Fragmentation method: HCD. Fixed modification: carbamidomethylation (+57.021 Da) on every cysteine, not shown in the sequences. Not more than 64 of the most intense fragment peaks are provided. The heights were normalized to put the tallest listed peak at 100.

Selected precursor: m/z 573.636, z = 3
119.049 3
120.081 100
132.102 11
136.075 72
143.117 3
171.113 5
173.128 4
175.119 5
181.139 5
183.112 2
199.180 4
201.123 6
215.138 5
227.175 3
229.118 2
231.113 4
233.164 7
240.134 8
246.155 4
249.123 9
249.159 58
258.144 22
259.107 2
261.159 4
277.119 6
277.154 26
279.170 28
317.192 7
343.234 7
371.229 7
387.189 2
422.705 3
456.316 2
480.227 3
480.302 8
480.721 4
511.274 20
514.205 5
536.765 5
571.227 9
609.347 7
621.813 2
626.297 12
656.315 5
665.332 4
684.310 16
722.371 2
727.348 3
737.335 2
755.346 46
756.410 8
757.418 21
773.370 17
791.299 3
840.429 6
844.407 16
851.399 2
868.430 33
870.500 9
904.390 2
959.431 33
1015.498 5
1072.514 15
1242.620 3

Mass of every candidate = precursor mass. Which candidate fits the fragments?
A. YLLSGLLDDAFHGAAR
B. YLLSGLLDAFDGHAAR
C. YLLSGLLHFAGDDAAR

B (YLLSGLLDAFDGHAAR). Matched ions (b and y): 14 for A, 17 for B and 11 for C.

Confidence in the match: very high, 99%
Assigned peaks: 120.081 imm(F); 136.075 imm(Y); 143.117 internal-GL-28; 171.113 internal-GL; 173.128 internal-LS-28; 175.119 y1; 183.112 internal-LS-18; 199.180 internal-LL-28; 201.123 internal-LS; 227.175 internal-LL; 229.118 internal-LD; 240.134 internal-LSG-18; 246.155 y2; 249.159 a2; 258.144 internal-LSG; 277.154 b2; 317.192 y3; 371.229 internal-LLSG; 387.189 y7^2; 422.705 y8^2; 480.227 y9^2; 511.274 y5; 536.765 y10^2; 621.813 y12^2; 626.297 y6; 656.315 y13-18^2; 665.332 y13^2; 755.346 y7-18; 773.370 y7; 844.407 y8; 959.431 y9; 1072.514 y10; 1242.620 y12